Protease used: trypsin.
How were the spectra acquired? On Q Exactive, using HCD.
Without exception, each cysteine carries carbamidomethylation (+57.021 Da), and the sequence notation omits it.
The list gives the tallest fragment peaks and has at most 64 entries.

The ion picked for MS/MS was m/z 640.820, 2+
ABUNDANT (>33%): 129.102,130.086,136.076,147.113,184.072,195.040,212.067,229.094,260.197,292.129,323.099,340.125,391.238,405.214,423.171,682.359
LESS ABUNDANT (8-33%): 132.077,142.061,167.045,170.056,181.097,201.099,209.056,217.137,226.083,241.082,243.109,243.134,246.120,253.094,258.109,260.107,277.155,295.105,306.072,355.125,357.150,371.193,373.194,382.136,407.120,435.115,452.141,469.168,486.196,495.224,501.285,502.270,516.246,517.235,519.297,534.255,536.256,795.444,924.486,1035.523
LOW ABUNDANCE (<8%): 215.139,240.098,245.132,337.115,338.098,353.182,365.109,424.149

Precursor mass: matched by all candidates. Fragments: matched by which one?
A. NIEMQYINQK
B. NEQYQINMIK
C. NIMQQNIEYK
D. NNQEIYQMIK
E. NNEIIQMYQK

NNQEIYQMIK, listed as D. How many b and y ions match? 1 for A, 3 for B, 1 for C, 10 for D and 2 for E.

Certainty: very strong, 99%
Peak identities:
y1	147.113
y2	260.197
y3	391.238
y4	519.297
y5	682.359
y6	795.444
y7	924.486
b2	229.094
b3	357.150
b4	486.196
y1-H2O	129.102
y1-NH3	130.086
y4-H2O	501.285
y4-NH3	502.270
y8-NH3	1035.523
b2-NH3	212.067
b3-NH3	340.125
b4-NH3	469.168
a2	201.099
int. EI-CO	215.139
int. MI-CO	217.137
int. QE-H2O	240.098
int. NQ	243.109
int. EI	243.134
int. MI	245.132
int. QE	258.109
int. QM	260.107
int. IY	277.155
int. YQ	292.129
int. QEI-H2O	353.182
int. QEI	371.193
int. QMI	373.194
int. IYQ	405.214
int. YQM	423.171
int. QEIY	534.255
int. IYQM	536.256
imm(Y)	136.076